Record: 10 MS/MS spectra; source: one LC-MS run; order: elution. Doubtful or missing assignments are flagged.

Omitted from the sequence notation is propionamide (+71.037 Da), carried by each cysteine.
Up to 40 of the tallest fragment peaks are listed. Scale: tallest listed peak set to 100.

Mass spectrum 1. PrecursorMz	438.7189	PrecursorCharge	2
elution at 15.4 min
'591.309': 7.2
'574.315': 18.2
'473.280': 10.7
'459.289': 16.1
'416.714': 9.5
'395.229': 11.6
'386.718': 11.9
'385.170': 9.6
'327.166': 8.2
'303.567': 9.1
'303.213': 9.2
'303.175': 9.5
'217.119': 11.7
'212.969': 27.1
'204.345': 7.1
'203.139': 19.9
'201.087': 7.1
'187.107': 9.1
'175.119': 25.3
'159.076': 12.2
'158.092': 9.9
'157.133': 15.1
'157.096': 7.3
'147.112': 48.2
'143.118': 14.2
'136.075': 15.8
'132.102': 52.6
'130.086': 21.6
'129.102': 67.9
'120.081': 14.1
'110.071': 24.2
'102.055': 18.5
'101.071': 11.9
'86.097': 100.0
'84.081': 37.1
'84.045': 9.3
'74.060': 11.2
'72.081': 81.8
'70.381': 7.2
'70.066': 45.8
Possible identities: not identified
Measured neutral mass: 875.423 Da

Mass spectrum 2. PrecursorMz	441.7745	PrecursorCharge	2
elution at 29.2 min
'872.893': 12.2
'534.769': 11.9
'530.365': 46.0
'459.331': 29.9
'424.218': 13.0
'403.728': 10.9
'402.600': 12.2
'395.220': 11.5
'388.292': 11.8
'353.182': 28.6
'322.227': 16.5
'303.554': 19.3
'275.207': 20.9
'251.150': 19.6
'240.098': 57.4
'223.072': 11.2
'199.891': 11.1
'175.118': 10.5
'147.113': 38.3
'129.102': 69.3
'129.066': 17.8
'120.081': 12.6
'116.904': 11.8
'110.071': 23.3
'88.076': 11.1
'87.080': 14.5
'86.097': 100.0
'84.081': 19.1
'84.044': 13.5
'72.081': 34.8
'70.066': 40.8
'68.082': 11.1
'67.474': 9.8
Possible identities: {"[Gln->pyro-Glu]-QQALLAKK": "30%", "[Gln->pyro-Glu]-QQLALAKK": "30%"}
Two adjacent residues could be the other way round.
Measured neutral mass: 881.534 Da
Peak assignments (best match):
mz,ion
84.04,a1
84.08,immonium K-NH3
86.10,immonium L/I
129.10,y1-H2O
147.11,y1
223.07,b2-NH3
240.10,b2
275.21,y2
322.23,y6++
424.22,b4
459.33,y4

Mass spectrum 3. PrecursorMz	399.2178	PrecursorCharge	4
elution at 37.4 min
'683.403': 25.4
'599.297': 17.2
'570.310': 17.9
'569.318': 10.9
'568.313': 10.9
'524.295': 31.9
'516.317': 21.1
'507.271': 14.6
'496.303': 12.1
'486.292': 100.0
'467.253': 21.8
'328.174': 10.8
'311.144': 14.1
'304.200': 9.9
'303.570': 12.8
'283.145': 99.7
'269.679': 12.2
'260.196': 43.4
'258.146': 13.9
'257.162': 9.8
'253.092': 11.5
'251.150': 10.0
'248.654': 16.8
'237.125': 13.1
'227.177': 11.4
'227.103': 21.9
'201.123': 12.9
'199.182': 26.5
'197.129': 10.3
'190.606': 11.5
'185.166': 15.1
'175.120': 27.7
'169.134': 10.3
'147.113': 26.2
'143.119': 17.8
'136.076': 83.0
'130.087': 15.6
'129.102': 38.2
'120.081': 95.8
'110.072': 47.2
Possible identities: unidentified
Measured neutral mass: 1592.842 Da

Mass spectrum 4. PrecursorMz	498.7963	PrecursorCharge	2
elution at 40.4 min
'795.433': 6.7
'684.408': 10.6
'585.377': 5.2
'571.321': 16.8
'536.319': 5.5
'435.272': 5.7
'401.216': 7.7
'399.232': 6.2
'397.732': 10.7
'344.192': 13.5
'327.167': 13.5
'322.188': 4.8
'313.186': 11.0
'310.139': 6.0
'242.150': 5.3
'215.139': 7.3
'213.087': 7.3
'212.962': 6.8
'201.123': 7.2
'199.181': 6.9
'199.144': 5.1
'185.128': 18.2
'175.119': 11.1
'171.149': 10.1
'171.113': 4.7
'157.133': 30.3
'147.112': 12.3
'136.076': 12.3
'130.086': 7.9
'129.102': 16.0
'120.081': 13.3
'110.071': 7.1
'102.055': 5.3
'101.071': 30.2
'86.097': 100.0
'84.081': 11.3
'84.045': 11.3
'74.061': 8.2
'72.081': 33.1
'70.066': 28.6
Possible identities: {"ALQAGLPAGAK": "50%"}
Measured neutral mass: 995.578 Da
Peak assignments:
mz,ion
70.07,immonium P
84.05,immonium Q-NH3
84.08,immonium K-NH3
86.10,immonium L/I
101.07,immonium Q
129.10,y1-H2O
130.09,y1-NH3
147.11,y1
157.13,a2
171.11,GL internal
185.13,b2
201.12,y2-NH3
242.15,LQ internal
313.19,b3
536.32,b6-H2O
684.41,y8
795.43,y9-NH3

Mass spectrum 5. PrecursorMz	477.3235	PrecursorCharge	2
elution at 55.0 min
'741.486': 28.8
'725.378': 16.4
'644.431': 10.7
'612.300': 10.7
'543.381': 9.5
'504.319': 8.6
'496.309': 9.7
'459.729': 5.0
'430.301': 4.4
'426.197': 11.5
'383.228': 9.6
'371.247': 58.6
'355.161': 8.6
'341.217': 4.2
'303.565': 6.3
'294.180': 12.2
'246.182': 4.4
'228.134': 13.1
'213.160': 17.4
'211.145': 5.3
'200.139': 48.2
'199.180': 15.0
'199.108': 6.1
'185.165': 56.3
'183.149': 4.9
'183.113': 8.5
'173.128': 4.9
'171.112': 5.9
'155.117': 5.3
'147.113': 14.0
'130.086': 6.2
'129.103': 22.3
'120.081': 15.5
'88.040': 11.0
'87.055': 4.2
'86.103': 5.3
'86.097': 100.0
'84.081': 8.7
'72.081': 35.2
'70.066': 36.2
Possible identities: {"VIPTLALVK": "95%"}
Measured neutral mass: 952.632 Da
Peak assignments:
mz,ion
70.07,immonium P
72.08,immonium V
84.08,immonium K-NH3
86.10,immonium L/I
129.10,y1-H2O
130.09,y1-NH3
147.11,y1
171.11,PT-CO internal
183.15,IP-CO internal
185.17,a2
199.11,PT internal
211.15,IP internal
213.16,b2
246.18,y2
371.25,y7++
383.23,PTLA internal
430.30,y4
496.31,PTLAL internal
543.38,y5
644.43,y6
741.49,y7

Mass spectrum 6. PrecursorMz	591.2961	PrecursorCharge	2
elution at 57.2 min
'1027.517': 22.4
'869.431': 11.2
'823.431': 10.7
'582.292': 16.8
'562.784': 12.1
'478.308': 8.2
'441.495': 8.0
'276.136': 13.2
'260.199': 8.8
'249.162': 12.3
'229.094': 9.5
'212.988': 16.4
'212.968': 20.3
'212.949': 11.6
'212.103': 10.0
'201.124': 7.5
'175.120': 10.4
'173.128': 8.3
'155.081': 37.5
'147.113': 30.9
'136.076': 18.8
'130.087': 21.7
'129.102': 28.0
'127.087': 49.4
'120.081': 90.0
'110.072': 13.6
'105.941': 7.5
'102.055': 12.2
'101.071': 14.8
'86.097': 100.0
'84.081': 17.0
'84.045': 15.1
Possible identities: no peptide assigned
Measured neutral mass: 1180.578 Da

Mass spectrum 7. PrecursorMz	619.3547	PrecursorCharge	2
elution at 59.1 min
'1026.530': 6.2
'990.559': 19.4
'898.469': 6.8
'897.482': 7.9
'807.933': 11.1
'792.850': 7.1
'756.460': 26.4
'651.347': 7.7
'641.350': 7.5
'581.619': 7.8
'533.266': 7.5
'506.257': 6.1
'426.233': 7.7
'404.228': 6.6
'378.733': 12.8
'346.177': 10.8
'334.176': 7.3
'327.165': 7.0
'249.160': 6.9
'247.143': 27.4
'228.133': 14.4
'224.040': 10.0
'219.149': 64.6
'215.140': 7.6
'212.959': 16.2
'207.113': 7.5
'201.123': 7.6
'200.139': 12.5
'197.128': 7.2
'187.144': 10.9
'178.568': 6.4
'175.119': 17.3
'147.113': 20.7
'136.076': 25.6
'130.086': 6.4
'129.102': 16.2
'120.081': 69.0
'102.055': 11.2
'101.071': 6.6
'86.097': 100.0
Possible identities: unassigned
Measured neutral mass: 1236.695 Da

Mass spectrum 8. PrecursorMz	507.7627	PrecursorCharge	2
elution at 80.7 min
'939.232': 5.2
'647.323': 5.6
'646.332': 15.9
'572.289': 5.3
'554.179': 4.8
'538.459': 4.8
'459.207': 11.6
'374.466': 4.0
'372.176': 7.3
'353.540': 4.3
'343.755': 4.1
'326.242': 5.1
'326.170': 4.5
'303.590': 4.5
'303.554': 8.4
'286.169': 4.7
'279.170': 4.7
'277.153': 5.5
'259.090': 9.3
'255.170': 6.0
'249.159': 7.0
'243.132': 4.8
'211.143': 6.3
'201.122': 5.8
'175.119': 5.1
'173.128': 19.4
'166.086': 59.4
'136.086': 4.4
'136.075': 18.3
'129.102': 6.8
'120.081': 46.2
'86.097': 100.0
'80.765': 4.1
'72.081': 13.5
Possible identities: unassigned
Measured neutral mass: 1013.511 Da

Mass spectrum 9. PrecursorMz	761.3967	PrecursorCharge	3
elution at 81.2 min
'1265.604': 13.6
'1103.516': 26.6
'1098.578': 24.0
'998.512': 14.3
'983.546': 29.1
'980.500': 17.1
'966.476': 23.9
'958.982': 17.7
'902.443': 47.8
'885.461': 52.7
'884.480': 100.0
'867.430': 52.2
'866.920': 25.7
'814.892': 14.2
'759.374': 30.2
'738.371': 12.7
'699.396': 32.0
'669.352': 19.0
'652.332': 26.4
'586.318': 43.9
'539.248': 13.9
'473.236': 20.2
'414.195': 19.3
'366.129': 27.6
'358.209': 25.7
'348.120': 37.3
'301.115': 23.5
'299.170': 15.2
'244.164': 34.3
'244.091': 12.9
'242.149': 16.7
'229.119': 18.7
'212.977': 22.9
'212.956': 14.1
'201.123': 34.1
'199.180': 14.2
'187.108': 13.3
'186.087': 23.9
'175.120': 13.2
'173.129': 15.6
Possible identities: no confident match
Measured neutral mass: 2281.168 Da

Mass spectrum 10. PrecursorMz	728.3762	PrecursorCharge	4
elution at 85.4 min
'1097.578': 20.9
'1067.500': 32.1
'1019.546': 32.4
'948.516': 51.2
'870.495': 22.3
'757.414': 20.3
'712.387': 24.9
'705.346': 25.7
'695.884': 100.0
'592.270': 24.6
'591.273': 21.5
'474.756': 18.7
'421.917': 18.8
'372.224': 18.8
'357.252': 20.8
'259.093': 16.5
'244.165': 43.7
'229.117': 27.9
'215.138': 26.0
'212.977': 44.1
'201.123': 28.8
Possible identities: unassigned
Measured neutral mass: 2909.476 Da

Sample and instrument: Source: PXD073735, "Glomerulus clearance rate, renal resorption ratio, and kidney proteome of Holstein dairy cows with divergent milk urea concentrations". Sample source (organism): Bos taurus. Sample details: strain: German Holstein; material: kidney cortex and medulla; medium: total mixed ration, 15% crude protein. The digestion used trypsin. Tandem mass spectra were obtained on Q Exactive HF.